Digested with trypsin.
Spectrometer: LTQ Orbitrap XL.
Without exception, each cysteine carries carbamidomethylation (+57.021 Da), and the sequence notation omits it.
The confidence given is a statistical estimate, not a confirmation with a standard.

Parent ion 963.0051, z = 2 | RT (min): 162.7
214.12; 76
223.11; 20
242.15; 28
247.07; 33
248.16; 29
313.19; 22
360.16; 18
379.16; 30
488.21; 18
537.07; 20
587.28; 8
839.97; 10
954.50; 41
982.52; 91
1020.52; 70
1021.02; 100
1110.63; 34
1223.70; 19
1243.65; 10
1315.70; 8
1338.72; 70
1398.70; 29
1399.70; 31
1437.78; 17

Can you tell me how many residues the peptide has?
17 residues long.

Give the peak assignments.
{"internal IQ": 242.15, "b2": 247.07, "y2": 248.16, "b3": 360.16, "b4": 488.21, "b5": 587.28, "y15++": 839.97, "precursor-NH3++": 954.50, "y9": 982.52, "y10": 1110.63, "y11": 1223.70, "b12": 1315.70, "y12": 1338.72, "y13": 1437.78}

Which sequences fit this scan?
* N(+0.98)MIQVDLKGTTLQYATK - 98%

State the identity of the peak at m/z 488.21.
m/z 488.21 is labelled b4, which refers to the first 4 residues (NMIQ), charge 1+.

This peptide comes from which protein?
Small ribosomal subunit protein uS5 (rpsE, Q88QL8), residues 71 to 87.

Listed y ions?
y2, y9, y10, y11, y12, y13 and y15.

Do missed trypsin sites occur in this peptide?
Cleavage did not occur after K8; the total is 1.